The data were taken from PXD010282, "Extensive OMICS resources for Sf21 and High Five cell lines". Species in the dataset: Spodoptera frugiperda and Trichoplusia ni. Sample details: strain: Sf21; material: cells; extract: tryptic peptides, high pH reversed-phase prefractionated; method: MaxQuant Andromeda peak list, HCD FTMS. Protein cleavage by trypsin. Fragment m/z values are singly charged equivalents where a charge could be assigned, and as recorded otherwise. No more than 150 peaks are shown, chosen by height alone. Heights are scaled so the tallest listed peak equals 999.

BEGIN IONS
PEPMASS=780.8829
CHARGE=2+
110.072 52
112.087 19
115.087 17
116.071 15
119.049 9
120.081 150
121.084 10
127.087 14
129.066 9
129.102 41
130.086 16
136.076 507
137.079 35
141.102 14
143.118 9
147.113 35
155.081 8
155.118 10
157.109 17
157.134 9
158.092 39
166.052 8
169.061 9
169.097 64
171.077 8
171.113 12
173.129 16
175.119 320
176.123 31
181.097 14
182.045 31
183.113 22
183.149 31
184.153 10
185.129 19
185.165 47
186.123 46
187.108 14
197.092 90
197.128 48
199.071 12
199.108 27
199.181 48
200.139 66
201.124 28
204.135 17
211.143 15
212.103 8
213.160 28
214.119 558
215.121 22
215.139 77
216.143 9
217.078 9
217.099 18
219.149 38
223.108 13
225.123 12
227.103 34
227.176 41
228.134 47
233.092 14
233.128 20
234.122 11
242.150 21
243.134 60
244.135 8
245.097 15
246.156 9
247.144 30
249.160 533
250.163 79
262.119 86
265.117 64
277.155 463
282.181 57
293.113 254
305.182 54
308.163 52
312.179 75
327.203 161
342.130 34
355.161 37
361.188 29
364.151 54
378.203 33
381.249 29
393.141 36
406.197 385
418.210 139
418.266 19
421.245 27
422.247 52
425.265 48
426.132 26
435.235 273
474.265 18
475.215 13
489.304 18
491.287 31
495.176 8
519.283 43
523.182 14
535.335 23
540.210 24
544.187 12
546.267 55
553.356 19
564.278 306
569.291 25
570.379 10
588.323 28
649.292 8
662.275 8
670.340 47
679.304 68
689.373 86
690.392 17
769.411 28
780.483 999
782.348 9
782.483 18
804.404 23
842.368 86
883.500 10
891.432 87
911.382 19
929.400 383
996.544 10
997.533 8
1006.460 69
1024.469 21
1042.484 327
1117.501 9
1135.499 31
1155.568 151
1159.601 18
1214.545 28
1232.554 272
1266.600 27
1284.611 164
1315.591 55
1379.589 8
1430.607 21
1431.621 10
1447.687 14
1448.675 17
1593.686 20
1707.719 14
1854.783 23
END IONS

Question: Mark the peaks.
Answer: 249.16 [a2]; 136.08 [immonium Y]; 277.16 [b2]; 406.20 [b3]; 929.40 [y7]; 1042.48 [y8]; 175.12 [y1]; 564.28 [y4]; 435.24 [y3]; 293.11 [internal YE]; 1284.61 [y10]; 1155.57 [y9]; 418.21 [y3-NH3]; 842.37 [y6]; 250.16 [a2+i]; 215.14 [internal EI-CO]; 679.30 [y5]; 265.12 [internal YE-CO]; 243.13 [internal EI]; 546.27 [y4-H2O]; 199.18 [internal II-CO]; 519.28 [b4]; 227.18 [internal II]; 158.09 [y1-NH3]; 137.08 [immonium Y+i]; 342.13 [internal DEP]; 227.10 [internal EP]; 378.20 [a3]; 491.29 [a4]; 176.12 [y1+i]; 201.12 [internal IS]; 1266.60 [y10-H2O]; 199.11 [internal EP-CO]; 183.11 [internal IS-H2O]; 1024.47 [y8-H2O]; 911.38 [y7-H2O]; 112.09 [immonium R-NH3]; 157.11 [y1-H2O]; 173.13 [internal IS-CO]; 1447.69 [y11]; 225.12 [internal EI-H2O]; 216.14 [internal EI-CO+i]; 244.14 [internal EI+i]; 495.18 [internal SYDE]; 662.28 [y5-NH3]

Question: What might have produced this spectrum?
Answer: IYEIISYDEPYR
ID confidence: confident

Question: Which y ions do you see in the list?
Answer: y1, y3, y4, y5, y6, y7, y8, y9, y10 and y11.

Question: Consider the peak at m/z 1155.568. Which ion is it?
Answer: m/z 1155.568 represents y9, namely the last 9 residues (IISYDEPYR), charge 1+.

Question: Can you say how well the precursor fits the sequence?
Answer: Using the theoretical m/z of 780.8827, one obtains an error of +0.3 ppm.

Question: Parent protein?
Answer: Ribonuclease H2 subunit B (LOC118262317, A0A9R0DUU5, Spodoptera frugiperda), residues 63 to 74.